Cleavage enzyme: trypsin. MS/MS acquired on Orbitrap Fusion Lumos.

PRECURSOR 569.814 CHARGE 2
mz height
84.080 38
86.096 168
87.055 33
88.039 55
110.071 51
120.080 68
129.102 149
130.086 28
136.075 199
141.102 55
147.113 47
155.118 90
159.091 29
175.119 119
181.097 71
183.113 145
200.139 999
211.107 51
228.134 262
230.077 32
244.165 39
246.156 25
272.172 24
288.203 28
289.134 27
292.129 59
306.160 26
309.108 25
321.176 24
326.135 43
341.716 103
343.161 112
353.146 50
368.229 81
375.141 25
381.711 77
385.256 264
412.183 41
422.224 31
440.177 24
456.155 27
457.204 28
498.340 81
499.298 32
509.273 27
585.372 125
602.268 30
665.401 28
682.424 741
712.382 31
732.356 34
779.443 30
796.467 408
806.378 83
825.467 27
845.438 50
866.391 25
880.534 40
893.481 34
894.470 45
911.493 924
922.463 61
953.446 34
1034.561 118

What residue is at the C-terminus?
Arginine [R].

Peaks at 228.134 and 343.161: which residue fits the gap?
Observed difference: 115.027. Matching residue: aspartate (D). Residue mass: 115.027.

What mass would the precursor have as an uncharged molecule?
Take the m/z, subtract 1.00728, multiply what remains by 2, and you get 1137.613 Da.

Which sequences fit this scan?
- NIDNPSLPIR [0.99]

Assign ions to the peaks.
imm(L/I) 86.096, a1 87.055, imm(D) 88.039, y1 175.119, a2 200.139, b2-NH3 211.107, b2 228.134, internal-DN 230.077, y2 288.203, b3-NH3 326.135, y6^2 341.716, b3 343.161, y3-NH3 368.229, y3 385.256, b4-NH3 440.177, b4 457.204, y4 498.340, y5 585.372, y6-NH3 665.401, y6 682.424, y7-NH3 779.443, y7 796.467, y8-H2O 893.481, y8-NH3 894.470, y8 911.493
Probable second peptide in the scan: YQIFYTSSK, 2+, precursor 568.78. Ions: y1 147.113, b2 292.129, y3 321.176, y4 422.224, y6 732.356, y7 845.438